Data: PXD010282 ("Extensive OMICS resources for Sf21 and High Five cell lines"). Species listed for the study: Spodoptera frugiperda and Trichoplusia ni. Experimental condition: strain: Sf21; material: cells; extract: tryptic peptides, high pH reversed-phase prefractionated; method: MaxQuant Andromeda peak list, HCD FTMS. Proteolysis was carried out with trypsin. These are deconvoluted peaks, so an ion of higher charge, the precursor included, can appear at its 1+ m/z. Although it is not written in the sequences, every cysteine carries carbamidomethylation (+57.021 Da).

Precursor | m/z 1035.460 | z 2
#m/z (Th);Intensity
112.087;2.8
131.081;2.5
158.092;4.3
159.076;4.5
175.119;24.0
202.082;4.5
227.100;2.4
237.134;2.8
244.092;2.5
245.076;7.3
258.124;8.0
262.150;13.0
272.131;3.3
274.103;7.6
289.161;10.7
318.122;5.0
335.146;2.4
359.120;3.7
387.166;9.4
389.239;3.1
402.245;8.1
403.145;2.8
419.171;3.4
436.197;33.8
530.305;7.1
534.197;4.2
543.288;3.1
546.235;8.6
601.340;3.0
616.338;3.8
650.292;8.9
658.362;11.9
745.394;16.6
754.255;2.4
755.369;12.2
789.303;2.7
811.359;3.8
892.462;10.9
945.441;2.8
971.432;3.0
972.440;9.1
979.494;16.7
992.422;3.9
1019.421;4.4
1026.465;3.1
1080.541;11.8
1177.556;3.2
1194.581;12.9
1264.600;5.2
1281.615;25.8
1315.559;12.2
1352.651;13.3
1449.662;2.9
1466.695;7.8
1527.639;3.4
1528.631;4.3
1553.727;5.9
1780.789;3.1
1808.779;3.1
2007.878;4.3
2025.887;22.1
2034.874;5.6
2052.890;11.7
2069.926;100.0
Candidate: TGDENSNASNTSFSGAQINR - 85%
PTMs: none
Calculated monoisotopic mass: 2068.9046 Da
Intensity explained: 40%
Backbone bonds with an ion: 18 of 19
Measured neutral mass: 2068.905 Da
Peak identities: [(175.119, "y1"), (289.161, "y2"), (402.245, "y3"), (530.305, "y4"), (601.340, "y5"), (658.362, "y6"), (745.394, "y7"), (892.462, "y8"), (979.494, "y9"), (1080.541, "y10"), (1194.581, "y11"), (1281.615, "y12"), (1352.651, "y13"), (1466.695, "y14"), (1553.727, "y15"), (159.076, "b2"), (274.103, "b3"), (403.145, "b4"), (789.303, "b8"), (158.092, "y1-NH3"), (272.131, "y2-NH3"), (1177.556, "y11-NH3"), (1264.600, "y12-NH3"), (1449.662, "y14-NH3"), (131.081, "a2"), (359.120, "int(DEN)"), (112.087, "imm(R-NH3)")]